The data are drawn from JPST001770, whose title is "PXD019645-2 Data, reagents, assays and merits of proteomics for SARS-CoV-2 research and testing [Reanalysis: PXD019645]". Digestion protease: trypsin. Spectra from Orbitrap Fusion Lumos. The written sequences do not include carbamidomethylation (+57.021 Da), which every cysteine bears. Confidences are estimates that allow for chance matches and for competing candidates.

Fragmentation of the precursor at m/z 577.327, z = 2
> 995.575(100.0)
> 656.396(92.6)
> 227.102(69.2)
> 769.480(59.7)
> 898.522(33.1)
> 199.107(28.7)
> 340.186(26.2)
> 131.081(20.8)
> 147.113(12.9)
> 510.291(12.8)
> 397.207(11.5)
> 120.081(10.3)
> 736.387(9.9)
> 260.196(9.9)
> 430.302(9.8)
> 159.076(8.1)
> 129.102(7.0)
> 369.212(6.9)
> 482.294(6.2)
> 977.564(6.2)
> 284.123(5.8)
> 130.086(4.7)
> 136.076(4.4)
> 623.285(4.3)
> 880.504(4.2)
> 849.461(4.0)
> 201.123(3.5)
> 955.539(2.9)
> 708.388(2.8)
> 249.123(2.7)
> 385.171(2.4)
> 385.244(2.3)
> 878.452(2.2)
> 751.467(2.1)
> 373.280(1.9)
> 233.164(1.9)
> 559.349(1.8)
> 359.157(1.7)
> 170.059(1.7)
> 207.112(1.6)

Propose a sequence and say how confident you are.
SAPELPEGILK
Chance of being right: 99%

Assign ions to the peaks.
ion	m/z
y1-H2O	129.10
y1-NH3	130.09
a2	131.08
y1	147.11
b2	159.08
int PE-CO	199.11
int PE	227.10
y2	260.20
int PEG	284.12
int PEL	340.19
y3	373.28
b4	385.17
y7(2+)	385.24
int LPEG	397.21
y4	430.30
int PEGIL	510.29
y5	559.35
y6	656.40
y7-H2O	751.47
y7	769.48
y8-H2O	880.50
y8	898.52
y9-H2O	977.56
y9	995.58

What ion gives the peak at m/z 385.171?
m/z 385.171 = b4; the first 4 residues (SAPE), charge 1+.

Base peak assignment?
m/z: 995.575 | Ion: y9 | Description: the last 9 residues (PELPEGILK), charge 1+

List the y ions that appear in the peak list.
y1, y2, y3, y4, y5, y6, y7, y8 and y9.

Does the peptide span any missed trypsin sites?
No, none.